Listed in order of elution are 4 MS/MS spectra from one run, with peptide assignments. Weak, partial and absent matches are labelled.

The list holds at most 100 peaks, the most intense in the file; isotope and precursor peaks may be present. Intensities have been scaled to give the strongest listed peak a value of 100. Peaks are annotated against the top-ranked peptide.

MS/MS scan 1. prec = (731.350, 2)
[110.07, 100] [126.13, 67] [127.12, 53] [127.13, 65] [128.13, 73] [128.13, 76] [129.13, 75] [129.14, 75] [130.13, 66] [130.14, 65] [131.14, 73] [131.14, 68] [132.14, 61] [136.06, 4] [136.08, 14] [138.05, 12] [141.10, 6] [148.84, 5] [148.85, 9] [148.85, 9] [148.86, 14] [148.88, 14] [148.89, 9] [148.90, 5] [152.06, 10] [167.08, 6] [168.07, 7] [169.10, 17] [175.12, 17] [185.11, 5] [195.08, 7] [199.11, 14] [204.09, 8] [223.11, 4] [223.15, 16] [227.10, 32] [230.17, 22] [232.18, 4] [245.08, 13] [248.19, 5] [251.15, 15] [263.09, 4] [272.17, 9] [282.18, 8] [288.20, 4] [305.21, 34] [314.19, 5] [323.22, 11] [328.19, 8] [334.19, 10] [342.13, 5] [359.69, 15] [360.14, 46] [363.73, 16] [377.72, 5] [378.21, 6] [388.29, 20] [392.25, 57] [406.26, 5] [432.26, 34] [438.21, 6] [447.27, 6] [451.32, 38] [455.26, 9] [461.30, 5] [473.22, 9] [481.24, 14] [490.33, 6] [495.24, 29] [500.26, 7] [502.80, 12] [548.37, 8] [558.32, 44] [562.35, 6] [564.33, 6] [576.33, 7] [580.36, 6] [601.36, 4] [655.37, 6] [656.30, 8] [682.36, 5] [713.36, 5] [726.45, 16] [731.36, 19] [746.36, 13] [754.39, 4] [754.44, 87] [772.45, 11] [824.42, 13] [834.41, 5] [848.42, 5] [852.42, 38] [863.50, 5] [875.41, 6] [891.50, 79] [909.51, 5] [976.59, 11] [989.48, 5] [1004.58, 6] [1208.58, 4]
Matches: no reliable match

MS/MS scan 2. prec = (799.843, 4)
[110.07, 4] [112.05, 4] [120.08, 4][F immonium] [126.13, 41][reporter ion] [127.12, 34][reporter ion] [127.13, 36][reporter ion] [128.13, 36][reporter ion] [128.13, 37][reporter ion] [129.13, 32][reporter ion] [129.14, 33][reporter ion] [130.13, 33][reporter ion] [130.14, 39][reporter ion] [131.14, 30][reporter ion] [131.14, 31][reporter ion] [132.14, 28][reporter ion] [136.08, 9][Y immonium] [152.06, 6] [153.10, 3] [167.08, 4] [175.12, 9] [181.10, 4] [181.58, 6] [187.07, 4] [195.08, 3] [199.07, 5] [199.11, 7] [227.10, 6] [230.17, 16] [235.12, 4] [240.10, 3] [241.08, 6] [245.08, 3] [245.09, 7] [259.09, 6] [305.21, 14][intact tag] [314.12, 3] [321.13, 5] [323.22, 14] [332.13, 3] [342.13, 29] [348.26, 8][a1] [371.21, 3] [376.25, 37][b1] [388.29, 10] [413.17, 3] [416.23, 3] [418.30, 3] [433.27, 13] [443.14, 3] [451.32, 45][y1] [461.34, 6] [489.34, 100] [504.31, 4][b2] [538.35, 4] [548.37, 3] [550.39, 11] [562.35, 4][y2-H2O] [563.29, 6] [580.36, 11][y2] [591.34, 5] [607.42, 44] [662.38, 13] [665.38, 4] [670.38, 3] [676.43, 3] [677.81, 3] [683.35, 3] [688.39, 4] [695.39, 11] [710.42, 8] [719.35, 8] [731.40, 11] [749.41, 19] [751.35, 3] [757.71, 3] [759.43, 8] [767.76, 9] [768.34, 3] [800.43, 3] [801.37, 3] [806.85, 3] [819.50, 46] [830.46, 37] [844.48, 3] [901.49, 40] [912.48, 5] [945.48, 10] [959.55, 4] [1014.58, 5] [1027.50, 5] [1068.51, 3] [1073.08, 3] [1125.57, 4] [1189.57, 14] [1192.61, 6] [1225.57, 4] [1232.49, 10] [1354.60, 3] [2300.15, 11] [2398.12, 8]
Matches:
- (+304.21)-AQC(+57.02)Y(+79.97)M(+15.99)DTEQFEEAVRDY(+79.97)EK(+304.21) [long shot]
- (+304.21)-AQC(+57.02)Y(+79.97)M(+15.99)DT(+79.97)EQFEEAVRDYEK(+304.21) [long shot]
- (+304.21)-AQC(+57.02)YM(+15.99)DT(+79.97)EQFEEAVRDY(+79.97)EK(+304.21) [long shot]
Too few site-determining ions to place the modification firmly.

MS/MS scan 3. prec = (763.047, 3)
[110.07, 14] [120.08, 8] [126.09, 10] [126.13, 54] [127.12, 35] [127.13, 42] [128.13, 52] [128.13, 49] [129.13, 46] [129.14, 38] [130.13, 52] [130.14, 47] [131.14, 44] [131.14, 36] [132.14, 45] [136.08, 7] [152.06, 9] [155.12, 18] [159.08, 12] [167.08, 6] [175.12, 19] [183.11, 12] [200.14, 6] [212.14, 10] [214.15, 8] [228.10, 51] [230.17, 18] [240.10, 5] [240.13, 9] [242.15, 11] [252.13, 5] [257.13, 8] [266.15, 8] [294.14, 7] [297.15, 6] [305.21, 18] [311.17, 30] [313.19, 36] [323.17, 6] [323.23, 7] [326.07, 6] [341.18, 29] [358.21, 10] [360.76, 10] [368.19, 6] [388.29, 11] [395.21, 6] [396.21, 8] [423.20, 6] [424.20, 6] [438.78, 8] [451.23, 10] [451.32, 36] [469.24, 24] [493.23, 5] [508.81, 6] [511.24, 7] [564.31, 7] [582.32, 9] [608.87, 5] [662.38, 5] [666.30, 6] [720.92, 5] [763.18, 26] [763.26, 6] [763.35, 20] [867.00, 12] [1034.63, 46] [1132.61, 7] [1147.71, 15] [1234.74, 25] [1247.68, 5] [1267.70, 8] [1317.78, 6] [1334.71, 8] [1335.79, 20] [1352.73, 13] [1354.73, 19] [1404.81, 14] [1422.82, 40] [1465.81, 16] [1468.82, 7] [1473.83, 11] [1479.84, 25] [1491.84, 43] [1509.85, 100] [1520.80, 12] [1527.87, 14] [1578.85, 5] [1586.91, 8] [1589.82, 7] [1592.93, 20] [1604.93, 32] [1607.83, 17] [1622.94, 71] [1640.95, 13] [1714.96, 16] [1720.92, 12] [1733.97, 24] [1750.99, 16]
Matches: no peptide assigned

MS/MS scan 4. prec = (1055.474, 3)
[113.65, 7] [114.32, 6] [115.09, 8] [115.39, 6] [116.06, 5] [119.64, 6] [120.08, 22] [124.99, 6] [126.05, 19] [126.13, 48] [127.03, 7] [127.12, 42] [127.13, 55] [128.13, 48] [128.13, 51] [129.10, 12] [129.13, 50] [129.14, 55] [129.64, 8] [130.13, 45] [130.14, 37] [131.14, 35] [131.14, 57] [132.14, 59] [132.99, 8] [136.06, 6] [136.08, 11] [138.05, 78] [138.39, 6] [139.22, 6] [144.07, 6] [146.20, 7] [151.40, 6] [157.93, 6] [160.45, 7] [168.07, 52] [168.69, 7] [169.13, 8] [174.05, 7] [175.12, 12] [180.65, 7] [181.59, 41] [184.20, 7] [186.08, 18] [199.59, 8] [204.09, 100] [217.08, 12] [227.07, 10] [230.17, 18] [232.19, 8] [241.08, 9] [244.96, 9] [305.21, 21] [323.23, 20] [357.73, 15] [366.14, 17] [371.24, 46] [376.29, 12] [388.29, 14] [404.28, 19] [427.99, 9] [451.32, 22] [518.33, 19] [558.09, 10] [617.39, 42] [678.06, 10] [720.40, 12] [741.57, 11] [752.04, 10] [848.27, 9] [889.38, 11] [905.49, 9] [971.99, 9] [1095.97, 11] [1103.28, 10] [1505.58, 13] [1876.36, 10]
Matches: not identified

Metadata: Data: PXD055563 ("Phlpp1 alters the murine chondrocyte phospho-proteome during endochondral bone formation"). The material is from Mus musculus. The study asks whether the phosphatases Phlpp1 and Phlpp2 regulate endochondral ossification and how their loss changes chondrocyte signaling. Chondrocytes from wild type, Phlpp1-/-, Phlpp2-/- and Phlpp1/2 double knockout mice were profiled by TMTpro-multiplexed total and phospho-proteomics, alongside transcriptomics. Sample details: material: chondrocytes; extract: phosphopeptide enriched (Fe-NTA); fraction: 04. The peptides come from proteins digested with trypsin. Measurements were performed with Orbitrap Fusion Lumos as the instrument.